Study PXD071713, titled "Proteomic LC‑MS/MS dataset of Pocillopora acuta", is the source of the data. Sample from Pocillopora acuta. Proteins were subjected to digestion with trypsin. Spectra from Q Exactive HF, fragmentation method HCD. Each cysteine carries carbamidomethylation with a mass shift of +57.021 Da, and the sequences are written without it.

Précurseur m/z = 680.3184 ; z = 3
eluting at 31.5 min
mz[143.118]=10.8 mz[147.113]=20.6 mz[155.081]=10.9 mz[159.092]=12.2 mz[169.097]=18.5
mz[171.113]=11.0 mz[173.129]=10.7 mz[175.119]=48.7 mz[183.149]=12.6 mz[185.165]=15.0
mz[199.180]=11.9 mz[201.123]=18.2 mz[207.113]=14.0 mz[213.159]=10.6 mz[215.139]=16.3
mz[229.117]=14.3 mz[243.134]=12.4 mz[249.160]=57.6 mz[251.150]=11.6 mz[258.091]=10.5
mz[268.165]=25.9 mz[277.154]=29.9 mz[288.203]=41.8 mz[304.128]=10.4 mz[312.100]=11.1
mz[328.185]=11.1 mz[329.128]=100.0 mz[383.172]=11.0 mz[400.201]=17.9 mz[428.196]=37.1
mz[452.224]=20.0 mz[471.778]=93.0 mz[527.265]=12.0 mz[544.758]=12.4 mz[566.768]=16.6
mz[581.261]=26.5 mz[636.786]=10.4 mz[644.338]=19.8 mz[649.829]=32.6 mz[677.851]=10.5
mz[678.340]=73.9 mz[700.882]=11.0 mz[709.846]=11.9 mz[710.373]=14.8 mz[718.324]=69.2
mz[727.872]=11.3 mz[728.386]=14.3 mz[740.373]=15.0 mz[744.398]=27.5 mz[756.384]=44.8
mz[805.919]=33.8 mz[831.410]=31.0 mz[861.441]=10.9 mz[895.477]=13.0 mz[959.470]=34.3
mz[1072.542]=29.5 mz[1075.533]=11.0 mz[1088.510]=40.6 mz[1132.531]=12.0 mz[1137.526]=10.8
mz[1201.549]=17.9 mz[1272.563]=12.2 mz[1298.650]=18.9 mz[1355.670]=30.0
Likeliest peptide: LYLDVYADDNM(+15.99)EGHVIR (low)
Peak assignments:
- 718.324: y12(2+)
- 249.160: a2
- 175.119: y1
- 288.203: y2
- 277.154: b2
- 1272.563: y11
- 1137.526: y10-64
- 636.786: y11(2+)